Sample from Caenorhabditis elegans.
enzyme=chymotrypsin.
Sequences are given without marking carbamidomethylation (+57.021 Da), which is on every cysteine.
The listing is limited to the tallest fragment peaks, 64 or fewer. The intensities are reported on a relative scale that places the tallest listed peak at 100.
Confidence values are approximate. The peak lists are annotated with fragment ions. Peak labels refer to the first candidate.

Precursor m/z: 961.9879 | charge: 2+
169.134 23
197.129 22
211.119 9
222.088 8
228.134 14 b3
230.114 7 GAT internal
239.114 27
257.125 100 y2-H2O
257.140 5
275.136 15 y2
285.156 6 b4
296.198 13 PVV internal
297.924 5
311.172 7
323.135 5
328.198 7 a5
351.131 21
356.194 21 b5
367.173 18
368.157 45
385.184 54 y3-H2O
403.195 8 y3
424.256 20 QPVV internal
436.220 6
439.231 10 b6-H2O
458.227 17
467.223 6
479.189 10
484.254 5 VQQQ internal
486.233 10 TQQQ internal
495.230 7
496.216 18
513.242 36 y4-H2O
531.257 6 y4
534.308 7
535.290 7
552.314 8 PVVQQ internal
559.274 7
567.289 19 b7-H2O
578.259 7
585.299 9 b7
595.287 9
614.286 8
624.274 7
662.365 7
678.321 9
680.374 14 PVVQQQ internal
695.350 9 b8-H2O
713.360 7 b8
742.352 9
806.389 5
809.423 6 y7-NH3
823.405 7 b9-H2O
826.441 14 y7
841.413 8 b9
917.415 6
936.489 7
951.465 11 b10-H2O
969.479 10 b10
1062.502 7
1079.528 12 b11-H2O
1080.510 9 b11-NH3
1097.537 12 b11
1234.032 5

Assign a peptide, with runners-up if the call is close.
GGLGATQQQQQPVVQQQQ
Estimated probability: 99%

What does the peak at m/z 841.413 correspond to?
What appears at m/z 841.413 is b9, namely the first 9 residues (GGLGATQQQ), charge 1+.

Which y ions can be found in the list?
y2, y3, y4 and y7.

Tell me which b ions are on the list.
b3, b4, b5, b7, b8, b9, b10 and b11.

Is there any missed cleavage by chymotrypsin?
1, located after L3.